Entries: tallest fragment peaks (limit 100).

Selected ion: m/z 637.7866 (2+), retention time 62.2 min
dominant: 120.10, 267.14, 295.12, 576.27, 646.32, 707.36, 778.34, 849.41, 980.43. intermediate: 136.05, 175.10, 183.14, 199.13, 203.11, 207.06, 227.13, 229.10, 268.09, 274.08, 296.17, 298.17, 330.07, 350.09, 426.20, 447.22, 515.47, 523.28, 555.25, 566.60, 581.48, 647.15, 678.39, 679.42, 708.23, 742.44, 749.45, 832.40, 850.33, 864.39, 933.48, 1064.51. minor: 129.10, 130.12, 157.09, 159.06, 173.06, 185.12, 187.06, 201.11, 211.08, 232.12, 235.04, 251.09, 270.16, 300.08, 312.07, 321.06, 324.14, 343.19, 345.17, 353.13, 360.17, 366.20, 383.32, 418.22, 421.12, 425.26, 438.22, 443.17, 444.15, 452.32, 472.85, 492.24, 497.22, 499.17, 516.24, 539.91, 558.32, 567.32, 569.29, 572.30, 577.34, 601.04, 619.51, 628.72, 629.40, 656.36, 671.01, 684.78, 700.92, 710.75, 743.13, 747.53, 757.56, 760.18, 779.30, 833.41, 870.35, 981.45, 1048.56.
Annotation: y1-H2O = 157.09; y1 = 175.10; y2 = 232.12; a2 = 267.14; b2 = 295.12; y3-NH3 = 343.19; y3 = 360.17; y8^2 = 425.26; b3 = 426.20; y4 = 447.22; b4 = 497.22; y5-H2O = 558.32; y5 = 576.27; y5 iso1 = 577.34; y6 = 707.36; y6 iso1 = 708.23; y7 = 778.34; y7 iso1 = 779.30; y8-NH3 = 832.40; y8-NH3 iso1 = 833.41; y8 = 849.41; y8 iso1 = 850.33; y9 = 980.43; y9 iso1 = 981.45
Interpretation: FFMAAMESQGR 0.99
Formula: C55H83N15O16S2 | Precursor error: +0.2 ppm | Intensity explained: 46% | Bonds covered: 9 of 10 | Neutral mass: 1273.559 Da | Order not fixed by the main ion series: none

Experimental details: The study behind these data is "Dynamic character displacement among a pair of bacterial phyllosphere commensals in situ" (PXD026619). The study's record names Rhizobium sp. Leaf68 and Sphingomonas sp. Leaf257. The enzyme used for digestion was trypsin. Instrument: Orbitrap Fusion (fragmentation by HCD). Fragment m/z values are accurate only to about 0.5.